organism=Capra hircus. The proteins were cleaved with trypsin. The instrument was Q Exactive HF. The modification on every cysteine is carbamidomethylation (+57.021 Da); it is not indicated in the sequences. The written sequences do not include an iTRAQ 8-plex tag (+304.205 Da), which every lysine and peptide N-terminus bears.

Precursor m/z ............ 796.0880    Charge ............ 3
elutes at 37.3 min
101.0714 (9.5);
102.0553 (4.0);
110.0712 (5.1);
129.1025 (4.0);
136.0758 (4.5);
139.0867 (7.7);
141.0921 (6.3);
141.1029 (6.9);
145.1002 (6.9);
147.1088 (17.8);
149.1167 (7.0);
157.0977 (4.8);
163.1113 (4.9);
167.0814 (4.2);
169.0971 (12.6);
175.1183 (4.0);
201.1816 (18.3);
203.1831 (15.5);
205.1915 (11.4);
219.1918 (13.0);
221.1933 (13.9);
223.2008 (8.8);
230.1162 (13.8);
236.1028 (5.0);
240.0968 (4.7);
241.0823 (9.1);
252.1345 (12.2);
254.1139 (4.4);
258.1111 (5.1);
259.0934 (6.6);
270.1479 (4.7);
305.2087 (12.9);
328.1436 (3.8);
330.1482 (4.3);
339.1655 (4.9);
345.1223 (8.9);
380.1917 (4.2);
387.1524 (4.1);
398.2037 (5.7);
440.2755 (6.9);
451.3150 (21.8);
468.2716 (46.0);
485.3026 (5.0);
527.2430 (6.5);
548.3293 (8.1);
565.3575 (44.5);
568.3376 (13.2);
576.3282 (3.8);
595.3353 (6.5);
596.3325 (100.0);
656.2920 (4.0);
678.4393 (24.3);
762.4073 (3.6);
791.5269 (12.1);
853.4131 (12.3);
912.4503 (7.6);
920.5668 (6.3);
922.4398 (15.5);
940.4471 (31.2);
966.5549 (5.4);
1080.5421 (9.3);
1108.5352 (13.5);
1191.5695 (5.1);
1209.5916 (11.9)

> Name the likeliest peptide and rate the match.
YQPCSPATQEELINK
Estimated confidence: 99%

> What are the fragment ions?
451.32: y1; 565.36: y2; 678.44: y3; 791.53: y4; 920.57: y5; 468.27: b1; 596.33: b2; 853.41: b4; 940.45: b5; 1108.54: b7; 1209.59: b8; 548.33: y2-17; 922.44: b5-18; 1191.57: b8-18; 440.28: a1; 568.34: a2; 912.45: a5; 1080.54: a7; 141.10: int(PA-28); 169.10: int(PA); 241.08: int(EE-18); 259.09: int(EE); 345.12: int(PCS); 398.20: int(PATQ); 527.24: int(PATQE); 101.07: Q immonium; 102.06: E immonium; 136.08: Y immonium; 305.21: cleaved tag